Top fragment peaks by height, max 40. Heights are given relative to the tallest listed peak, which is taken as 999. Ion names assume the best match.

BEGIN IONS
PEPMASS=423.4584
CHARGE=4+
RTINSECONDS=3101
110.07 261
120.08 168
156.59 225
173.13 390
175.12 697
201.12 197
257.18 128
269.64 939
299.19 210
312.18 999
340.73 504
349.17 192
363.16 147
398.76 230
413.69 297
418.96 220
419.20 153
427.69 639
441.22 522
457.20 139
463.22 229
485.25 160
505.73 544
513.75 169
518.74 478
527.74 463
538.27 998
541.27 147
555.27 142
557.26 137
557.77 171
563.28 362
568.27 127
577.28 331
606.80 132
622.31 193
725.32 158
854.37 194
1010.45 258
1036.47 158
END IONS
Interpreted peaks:
175.12,y1
312.18,y2
156.59,y2++
441.22,y3
538.27,y4
269.64,y4++
201.12,b2
725.32,b6
854.37,b7
1036.47,b9-H2O
173.13,a2
418.96,precursor-H2O++++
419.20,precursor-NH3++++
110.07,imm. H
Candidate sequences:
1. LSMIIEEVTVPEHR plus a calcium ion in place of two protons (+37.947 Da), site not determined - high
Protein: Condensin complex subunit capg-1 (capg-1, G5EFJ4)
Residues: 140-153
Precursor neutral mass: 1689.804 Da

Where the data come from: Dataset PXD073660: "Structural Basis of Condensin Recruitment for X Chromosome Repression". Biological source: Caenorhabditis elegans. Sample details: treatment: BS3 cross-linking; dose: 0.5 mM BS3; extract: in-gel trypsin digest of cross-linked bands. Cleaved with trypsin. Recorded on Orbitrap Ascend.